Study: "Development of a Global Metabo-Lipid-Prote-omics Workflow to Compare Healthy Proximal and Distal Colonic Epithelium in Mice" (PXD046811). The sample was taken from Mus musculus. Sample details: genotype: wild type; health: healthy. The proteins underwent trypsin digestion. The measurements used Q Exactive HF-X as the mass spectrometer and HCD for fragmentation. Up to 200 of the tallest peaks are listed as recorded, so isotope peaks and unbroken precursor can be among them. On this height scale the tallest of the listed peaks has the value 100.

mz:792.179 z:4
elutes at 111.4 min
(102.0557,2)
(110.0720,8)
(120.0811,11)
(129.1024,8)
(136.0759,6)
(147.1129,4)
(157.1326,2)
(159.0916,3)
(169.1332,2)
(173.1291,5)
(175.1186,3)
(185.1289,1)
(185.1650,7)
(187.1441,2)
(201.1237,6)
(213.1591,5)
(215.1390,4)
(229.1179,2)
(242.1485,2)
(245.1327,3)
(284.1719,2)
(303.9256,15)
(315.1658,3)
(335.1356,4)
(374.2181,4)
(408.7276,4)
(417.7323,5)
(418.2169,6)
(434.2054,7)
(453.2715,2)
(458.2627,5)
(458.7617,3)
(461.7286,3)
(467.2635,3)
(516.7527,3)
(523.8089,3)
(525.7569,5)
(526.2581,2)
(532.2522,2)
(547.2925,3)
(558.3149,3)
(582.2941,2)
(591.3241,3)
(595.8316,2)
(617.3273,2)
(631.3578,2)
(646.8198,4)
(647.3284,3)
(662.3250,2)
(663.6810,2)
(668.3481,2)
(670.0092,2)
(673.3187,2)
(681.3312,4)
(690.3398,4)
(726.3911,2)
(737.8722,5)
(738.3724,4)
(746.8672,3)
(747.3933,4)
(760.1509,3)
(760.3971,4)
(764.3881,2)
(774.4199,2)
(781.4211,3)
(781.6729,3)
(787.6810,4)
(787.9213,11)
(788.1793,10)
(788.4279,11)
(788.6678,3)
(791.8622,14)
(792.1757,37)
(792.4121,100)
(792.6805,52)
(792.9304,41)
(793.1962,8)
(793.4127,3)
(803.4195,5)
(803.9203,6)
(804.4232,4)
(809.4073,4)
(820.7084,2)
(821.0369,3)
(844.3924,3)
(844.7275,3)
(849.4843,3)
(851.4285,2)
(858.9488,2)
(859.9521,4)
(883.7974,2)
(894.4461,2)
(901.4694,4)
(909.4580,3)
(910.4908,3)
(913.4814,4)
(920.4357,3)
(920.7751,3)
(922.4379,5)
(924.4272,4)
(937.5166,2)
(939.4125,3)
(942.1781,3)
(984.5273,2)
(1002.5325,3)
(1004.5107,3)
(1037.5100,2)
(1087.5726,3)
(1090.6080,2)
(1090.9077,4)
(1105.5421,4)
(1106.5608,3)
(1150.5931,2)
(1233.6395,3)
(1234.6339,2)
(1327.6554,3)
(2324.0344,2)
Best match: RGLGEAGGHSQIESILITIKDDTIYLTHK - near certain
Modifications: none
Elemental formula: C139H229N39O45
Matched intensity: 30%
Cleavages seen: 14 of 28
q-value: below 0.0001
Protein: Mucin-2 (Muc2, Q80Z19)
Position in protein: 77-105
Order taken from the database: R1-H9, D21-T27
What each peak is:
792.18 precursor⁴⁺
788.43 precursor-NH3⁴⁺ M+2
787.92 precursor-NH3⁴⁺
788.18 precursor-NH3⁴⁺ M+1
129.10 y_1-H2O
110.07 imm H
803.92 b_16²⁺ M+1
418.22 b_9²⁺
136.08 imm Y
803.42 b_16²⁺
525.76 b_11²⁺
458.26 int TIKD
737.87 b_15-H2O²⁺
922.44 b_10
147.11 y_1
1105.54 y_9
646.82 b_13²⁺
690.34 b_14²⁺
738.37 b_15-H2O²⁺ M+1
787.68 precursor-H2O⁴⁺
859.95 b_17²⁺
901.47 b_18-H2O²⁺
681.33 b_8-NH3
804.42 b_16²⁺ M+2
461.73 b_10²⁺
746.87 b_15²⁺
1233.64 y_10
910.49 b_18²⁺
516.75 b_11-H2O²⁺
284.17 y_2
1234.63 y_10 M+1
937.52 y_16²⁺
582.29 b_12²⁺
617.33 y_10²⁺
526.26 b_11²⁺ M+1
102.06 imm E